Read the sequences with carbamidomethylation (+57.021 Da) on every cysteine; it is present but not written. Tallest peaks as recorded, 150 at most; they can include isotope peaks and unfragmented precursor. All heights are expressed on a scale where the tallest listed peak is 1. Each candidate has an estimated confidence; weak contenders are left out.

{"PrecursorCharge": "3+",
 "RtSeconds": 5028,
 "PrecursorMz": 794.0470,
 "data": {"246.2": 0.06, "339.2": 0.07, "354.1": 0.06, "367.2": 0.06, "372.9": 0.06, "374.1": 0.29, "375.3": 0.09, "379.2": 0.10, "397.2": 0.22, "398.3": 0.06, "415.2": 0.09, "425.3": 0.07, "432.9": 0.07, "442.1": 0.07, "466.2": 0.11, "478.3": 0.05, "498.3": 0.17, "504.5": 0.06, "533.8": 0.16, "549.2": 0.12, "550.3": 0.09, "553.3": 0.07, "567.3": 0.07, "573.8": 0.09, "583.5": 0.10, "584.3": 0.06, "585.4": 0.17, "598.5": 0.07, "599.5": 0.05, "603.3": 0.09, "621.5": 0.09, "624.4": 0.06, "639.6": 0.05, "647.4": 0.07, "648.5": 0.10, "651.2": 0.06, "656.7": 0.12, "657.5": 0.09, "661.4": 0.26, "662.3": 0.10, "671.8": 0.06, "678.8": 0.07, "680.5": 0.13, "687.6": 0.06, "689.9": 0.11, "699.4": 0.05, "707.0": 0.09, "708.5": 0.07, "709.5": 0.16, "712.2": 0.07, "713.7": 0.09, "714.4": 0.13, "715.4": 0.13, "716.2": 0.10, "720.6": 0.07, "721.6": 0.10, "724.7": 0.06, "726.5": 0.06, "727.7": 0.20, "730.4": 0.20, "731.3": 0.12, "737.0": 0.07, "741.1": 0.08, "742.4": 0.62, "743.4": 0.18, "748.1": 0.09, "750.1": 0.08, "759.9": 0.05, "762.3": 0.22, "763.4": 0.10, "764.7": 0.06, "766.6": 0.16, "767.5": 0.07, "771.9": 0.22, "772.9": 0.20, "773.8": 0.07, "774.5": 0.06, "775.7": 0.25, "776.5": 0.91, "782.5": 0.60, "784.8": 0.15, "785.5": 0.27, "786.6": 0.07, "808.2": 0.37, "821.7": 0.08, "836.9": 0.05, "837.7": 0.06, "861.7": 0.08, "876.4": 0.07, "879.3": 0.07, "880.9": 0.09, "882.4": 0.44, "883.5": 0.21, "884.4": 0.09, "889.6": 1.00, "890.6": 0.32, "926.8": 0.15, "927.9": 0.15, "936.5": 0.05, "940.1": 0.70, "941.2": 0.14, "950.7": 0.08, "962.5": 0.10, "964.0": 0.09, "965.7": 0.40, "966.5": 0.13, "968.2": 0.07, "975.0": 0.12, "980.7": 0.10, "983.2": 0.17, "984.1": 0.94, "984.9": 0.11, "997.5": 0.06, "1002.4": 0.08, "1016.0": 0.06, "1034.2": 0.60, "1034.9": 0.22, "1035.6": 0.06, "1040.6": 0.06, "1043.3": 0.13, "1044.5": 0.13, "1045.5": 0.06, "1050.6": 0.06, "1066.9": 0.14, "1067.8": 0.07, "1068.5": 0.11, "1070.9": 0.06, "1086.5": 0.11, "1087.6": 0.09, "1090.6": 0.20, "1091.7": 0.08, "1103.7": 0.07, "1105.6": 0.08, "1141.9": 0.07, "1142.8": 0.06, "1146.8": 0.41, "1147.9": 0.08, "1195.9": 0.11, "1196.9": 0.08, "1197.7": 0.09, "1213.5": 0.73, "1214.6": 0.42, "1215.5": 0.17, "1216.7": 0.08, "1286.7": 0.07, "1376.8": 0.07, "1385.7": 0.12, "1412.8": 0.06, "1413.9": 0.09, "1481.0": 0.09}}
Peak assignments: y(2) 246.2, y(7) 785.5, y(8) 882.4, y(9)(2+) 498.3, y(11)(2+) 583.5, y(14)(2+) 742.4, y(15)(2+) 808.2, y(16)(2+) 889.6, y(17)(2+) 940.1, y(19)(2+) 1034.2, y(19)(3+) 689.9, y(20)(2+) 1090.6, b(4) 415.2, b(6) 603.3, b(10) 1068.5, b(13) 1385.7, b(14)(2+) 750.1, b(21)(2+) 1103.7, b(4)-H2O 397.2, b(8)-H2O 879.3, b(9)-H2O 936.5, b(4)-H2O isotope 398.3, y(7) isotope 786.6, y(8) isotope 883.5
Ranked matches:
  EALTSTYMGNFVAIPHGTEDAR (prob. 99%)
Modifications: none
Formula: C103H158N28O35S
Monoisotopic mass: 2379.1165 Da
Precursor mass error: +1.1 ppm
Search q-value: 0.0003
Protein match: Mannitol-specific phosphotransferase enzyme IIA component (HNR31_002913, A0A7V9Z8X9)
Position in protein: 49-70
Taxon: Thermaerobacillus caldiproteolyticus
Precursor neutral mass: 2379.119 Da

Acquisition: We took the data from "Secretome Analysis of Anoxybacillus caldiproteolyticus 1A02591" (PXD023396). The sample was sourced from Thermaerobacillus caldiproteolyticus. For digestion, trypsin was used. These are CID spectra acquired on LTQ Orbitrap Elite. Low-resolution MS/MS; allow 0.5 m/z on fragment masses.